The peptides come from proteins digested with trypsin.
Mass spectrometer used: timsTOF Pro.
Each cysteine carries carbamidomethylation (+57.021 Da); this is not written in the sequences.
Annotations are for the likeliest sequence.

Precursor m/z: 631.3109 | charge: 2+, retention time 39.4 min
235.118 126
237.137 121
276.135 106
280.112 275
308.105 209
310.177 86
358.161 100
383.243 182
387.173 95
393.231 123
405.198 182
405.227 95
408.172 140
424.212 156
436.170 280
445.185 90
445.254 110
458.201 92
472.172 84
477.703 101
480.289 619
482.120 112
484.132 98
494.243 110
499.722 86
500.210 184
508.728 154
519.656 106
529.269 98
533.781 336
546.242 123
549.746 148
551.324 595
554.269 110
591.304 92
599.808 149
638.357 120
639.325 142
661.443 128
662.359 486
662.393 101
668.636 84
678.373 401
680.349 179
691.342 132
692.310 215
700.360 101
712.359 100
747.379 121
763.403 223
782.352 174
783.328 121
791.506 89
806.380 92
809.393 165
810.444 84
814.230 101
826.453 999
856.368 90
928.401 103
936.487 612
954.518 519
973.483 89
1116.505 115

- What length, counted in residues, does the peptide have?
  Its length is 10 residues.

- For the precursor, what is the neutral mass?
  1260.607 Da, where the mass equals 2 times (m/z − 1.00728).

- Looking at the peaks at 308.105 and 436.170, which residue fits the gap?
  The spacing comes out at 128.065. That corresponds to glutamine (Q), residue mass 128.059.

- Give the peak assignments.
  383.243: y3
480.289: y4
551.324: y5
826.453: y7
954.518: y8
308.105: b2
436.170: b3
508.728: b8^2
662.359: y6-NH3
405.227: y7-NH3^2
499.722: b8-H2O^2
500.210: b8-NH3^2
549.746: b9-NH3^2
280.112: a2
408.172: a3
235.118: internal PH
276.135: internal FQ

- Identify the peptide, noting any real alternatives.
  CFQFQAPHVK
Reliability: almost certain

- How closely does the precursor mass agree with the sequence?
  -0.1 ppm, based on a calculated m/z of 631.3110.

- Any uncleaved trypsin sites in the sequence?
  No missed sites.

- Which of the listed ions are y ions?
  y3, y4, y5, y7 and y8.